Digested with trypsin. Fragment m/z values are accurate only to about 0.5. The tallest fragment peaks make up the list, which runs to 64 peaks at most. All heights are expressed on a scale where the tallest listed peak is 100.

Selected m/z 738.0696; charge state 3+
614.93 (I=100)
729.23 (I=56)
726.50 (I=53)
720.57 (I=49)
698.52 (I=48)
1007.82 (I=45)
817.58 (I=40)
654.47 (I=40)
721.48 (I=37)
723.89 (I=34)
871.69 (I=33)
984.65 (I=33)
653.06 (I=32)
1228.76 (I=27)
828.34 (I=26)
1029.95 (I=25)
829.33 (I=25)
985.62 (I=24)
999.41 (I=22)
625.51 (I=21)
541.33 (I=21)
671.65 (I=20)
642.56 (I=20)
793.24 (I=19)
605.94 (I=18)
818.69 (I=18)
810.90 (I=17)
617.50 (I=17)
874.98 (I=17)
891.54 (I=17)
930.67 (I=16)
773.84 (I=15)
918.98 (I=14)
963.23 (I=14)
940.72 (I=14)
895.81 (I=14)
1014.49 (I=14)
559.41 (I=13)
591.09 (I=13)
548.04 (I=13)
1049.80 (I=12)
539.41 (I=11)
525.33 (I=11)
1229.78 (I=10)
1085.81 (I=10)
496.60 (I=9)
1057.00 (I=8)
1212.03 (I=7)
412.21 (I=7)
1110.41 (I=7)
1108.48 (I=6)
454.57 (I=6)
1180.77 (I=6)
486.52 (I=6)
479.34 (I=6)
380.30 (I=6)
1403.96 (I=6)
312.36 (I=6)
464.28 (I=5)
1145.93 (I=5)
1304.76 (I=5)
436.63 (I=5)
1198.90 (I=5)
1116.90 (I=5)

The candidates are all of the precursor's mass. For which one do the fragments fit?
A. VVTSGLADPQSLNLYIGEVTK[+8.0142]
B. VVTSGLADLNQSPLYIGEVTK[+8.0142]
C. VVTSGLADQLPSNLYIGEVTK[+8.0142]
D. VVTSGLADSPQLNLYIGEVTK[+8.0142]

Choose C, VVTSGLADQLPSNLYIGEVTK[+8.0142].

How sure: 99%
Peak labels:
y11^2 614.93
y13-18^2 or b8-17 726.50
b14^2 698.52
y19^2 1007.82
y7 817.58
y6 654.47
b9 871.69
b10 984.65
y11 1228.76
b20^2 1029.95
b10+i 985.62
y5 or b11^2 541.33
y12^2 671.65
y14^2 793.24
y11-18^2 605.94
y7+i 818.69
y8 930.67
b6-18 539.41
y11+i 1229.78